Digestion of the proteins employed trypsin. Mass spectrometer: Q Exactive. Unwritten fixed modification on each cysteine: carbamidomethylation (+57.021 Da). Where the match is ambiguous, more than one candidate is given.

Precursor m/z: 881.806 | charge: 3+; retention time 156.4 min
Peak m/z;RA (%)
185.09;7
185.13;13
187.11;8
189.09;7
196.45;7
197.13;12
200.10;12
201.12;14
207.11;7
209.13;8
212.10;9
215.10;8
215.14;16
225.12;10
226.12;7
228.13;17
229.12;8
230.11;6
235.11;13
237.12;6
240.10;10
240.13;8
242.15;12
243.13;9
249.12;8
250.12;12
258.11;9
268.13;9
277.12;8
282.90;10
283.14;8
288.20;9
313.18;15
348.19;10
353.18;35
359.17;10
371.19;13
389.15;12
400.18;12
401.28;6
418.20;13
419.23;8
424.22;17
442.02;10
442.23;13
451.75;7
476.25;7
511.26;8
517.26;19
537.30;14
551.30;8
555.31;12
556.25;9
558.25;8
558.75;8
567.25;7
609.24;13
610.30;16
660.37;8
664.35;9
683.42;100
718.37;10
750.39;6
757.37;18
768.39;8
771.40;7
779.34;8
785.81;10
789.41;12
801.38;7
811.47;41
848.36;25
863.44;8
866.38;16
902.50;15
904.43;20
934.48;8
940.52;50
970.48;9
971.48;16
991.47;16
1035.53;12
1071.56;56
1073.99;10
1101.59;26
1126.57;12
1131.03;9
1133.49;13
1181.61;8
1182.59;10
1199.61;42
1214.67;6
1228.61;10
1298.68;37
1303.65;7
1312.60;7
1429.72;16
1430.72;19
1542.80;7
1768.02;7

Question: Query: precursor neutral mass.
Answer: 2642.396 Da = 3 × (m/z − 1.00728).

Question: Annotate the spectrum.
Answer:
288.20 y2 +LR
401.28 y3 +L
683.42 y6 +PAN
811.47 y7 +Q
940.52 y8 +E
1071.56 y9 +M
1199.61 y10 +Q
1298.68 y11 +V
1429.72 y12 +M
1542.80 y13 +L
243.13 b2 +EL
371.19 b3 +Q
442.23 b4 +A
555.31 b5 +L
718.37 b6 +Y
789.41 b7 +A
902.50 b8 +L
1101.59 b10 +QA
1214.67 b11 +L
1181.61 y10-H2O
1182.59 y10-NH3
225.12 b2-H2O
353.18 b3-H2O
424.22 b4-H2O
537.30 b5-H2O
771.40 b7-H2O
215.14 a2
185.13 int. AL
200.10 int. QA
207.11 int. YA-CO
226.12 int. QP
228.13 int. VQ
230.11 int. EQ-CO
235.11 int. YA
240.10 int. EQ-H2O
242.15 int. LQ
258.11 int. EQ
283.14 int. PAN
313.18 int. LQA
348.19 int. ALY
359.17 int. MVQ
389.15 int. QME
419.23 int. ALYA
476.25 int. QALY
1430.72 y12 13C

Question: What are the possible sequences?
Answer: ELQALYALQALMVQMEQPANLLR
Reliability: 99%
Other possibilities: -

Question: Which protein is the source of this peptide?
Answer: Eukaryotic translation initiation factor 4 gamma 1 (EIF4G1, A0A671XZG8), residues 1667 to 1689.

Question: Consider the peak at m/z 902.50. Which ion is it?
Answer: The peak at m/z 902.50 is assigned to b8, which represents the first 8 residues (ELQALYAL), charge 1+.

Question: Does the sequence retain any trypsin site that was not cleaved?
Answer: No, none.